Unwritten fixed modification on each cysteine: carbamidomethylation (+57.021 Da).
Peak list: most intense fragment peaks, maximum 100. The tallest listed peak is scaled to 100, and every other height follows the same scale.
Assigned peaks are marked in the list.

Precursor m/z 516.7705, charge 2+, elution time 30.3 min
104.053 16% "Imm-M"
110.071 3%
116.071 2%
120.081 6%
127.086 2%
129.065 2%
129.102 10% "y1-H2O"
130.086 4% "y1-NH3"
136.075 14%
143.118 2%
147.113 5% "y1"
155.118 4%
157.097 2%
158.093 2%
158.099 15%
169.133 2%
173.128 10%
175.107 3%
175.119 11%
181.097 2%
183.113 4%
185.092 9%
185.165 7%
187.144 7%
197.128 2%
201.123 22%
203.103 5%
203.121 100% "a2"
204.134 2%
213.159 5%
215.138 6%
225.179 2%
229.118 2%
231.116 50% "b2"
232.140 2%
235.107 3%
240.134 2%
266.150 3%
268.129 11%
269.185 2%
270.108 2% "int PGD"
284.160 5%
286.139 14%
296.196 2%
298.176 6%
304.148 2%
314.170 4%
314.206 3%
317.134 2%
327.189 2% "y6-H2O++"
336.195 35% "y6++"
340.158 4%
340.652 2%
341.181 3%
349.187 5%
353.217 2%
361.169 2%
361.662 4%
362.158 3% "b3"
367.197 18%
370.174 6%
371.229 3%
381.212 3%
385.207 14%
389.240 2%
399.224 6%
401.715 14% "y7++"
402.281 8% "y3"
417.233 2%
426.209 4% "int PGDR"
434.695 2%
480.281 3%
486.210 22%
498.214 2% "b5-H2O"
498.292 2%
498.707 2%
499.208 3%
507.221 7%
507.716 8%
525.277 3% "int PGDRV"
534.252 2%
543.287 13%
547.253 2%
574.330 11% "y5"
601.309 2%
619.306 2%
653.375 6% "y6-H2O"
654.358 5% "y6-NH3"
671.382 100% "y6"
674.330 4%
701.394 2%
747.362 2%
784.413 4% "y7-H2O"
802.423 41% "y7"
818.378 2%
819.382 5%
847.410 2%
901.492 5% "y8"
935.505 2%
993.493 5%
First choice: MVMPGDRVK
Conf.: secure
Elemental formula: C43H77N13O12S2 | Calculated mass: 1031.5256 Da | Precursor error: +0.8 ppm | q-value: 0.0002 | Neutral mass: 1031.526 Da | Residues whose order the peaks leave open: G5-D6, R7-V8

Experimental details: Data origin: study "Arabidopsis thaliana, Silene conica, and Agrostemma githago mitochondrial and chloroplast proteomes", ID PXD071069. Sample conditions: organism: Arabidopsis thaliana; strain: Col-0; material: purified chloroplasts from rosette leaves; time: about 9 weeks after sowing; medium: potting mix, short day (10 h light); extract: PreOmics iST lysis, S-trap tryptic digest. Cleaved with trypsin. Measured on Q Exactive HF (HCD).